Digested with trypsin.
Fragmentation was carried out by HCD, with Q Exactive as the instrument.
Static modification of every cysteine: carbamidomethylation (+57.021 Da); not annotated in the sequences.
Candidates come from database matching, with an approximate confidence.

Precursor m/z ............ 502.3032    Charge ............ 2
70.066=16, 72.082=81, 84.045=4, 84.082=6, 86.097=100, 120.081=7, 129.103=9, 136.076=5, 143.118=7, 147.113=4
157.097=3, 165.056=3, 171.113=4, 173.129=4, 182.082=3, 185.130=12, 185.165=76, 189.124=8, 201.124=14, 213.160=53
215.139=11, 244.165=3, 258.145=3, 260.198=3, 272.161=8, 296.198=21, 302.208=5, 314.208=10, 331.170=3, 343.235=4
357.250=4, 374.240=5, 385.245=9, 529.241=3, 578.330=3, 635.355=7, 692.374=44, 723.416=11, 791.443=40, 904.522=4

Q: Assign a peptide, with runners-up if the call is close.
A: VLVGGGFNLK - 0.99

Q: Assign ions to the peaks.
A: 147.113 (y1), 260.198 (y2), 374.240 (y3), 578.330 (y5), 635.355 (y6), 692.374 (y7), 791.443 (y8), 904.522 (y9), 213.160 (b2), 129.103 (y1-H2O), 185.165 (a2), 157.097 (internal VG), 72.082 (imm V), 84.082 (imm K-NH3), 86.097 (imm L/I), 120.081 (imm F)

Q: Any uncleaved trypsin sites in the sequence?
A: Count: 0.

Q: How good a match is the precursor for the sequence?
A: The calculated m/z comes out at 502.3004, for an error of +5.6 ppm.

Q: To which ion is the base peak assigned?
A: m/z 86.097 = imm L/I; the immonium ion of leucine or isoleucine.

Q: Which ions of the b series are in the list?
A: b2.